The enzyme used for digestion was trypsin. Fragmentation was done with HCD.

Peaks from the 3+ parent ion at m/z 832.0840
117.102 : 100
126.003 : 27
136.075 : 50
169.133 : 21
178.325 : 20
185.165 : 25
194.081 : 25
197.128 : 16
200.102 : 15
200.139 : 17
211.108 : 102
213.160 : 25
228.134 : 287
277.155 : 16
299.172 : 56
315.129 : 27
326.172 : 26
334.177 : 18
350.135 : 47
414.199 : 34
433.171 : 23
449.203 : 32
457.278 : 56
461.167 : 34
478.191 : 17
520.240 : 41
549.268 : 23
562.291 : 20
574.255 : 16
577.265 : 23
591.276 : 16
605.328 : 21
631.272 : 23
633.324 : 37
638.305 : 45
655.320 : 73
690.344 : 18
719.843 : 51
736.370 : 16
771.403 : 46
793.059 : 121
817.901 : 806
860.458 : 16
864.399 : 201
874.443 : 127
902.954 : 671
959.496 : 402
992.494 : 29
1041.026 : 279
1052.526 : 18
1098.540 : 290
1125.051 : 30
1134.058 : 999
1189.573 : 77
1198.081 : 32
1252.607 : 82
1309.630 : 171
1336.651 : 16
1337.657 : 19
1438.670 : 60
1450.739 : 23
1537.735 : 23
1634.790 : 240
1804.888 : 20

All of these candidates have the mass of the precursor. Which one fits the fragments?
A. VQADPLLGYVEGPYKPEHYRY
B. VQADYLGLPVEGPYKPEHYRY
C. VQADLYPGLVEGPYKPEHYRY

Selected: B, VQADYLGLPVEGPYKPEHYRY.

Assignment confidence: 0.99
Annotated peaks:
136.075,immonium Y
169.133,int. PV-CO
197.128,int. PV
200.102,int. QA
200.139,a2
211.108,b2-NH3
228.134,b2
277.155,int. YL
299.172,b3
315.129,int. QAD
326.172,int. PVE
334.177,int. YLG
350.135,int. ADY
414.199,b4
449.203,int. DYLG
478.191,int. QADY
549.268,a5
577.265,b5
638.305,y4
655.320,y10++
690.344,b6
719.843,y11++
817.901,y13++
860.458,b8
864.399,y6
874.443,y14++
902.954,y15++
959.496,y16++
992.494,y7
1041.026,y17++
1098.540,y18++
1125.051,y19-H2O++
1134.058,y19++
1189.573,y20-NH3++
1198.081,y20++
1252.607,y9
1309.630,y10
1438.670,y11
1537.735,y12
1634.790,y13
1804.888,y15